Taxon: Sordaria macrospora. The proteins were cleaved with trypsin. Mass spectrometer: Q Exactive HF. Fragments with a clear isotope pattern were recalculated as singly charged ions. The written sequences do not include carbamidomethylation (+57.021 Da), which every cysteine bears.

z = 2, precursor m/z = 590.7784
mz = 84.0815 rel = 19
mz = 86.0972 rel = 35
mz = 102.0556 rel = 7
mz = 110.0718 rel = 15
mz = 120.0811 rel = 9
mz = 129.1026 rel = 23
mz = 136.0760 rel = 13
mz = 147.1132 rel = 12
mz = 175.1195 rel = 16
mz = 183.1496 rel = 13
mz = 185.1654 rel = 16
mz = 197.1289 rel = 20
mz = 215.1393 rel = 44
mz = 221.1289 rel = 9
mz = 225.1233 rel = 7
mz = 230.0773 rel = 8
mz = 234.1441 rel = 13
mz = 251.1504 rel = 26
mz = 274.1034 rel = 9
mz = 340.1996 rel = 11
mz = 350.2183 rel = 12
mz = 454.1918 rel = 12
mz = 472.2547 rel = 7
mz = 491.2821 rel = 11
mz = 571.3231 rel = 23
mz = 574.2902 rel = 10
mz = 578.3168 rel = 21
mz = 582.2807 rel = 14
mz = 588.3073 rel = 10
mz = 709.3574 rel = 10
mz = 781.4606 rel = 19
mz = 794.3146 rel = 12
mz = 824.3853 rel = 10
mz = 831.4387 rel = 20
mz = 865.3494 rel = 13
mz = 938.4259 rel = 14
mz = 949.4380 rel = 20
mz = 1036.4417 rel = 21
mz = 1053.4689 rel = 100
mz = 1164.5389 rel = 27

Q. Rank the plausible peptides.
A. EINDMSGSLSK, probability 99%

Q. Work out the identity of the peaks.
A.
y1: 147.11
y2: 234.14
y5: 491.28
y6: 578.32
y7: 709.36
y8: 824.39
y9: 938.43
y1-H2O: 129.10
b2-H2O: 225.12
b4-H2O: 454.19
a1: 102.06
a2: 215.14
imm K-NH3: 84.08
imm L/I: 86.10

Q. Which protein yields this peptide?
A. Nucleoporin NSP1 (SMACR_00627, A0A8S8ZWC7), residues 600 to 610.

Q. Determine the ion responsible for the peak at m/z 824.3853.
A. Ion: y8. m/z: 824.3853. Corresponds to the last 8 residues (DMSGSLSK), charge 1+.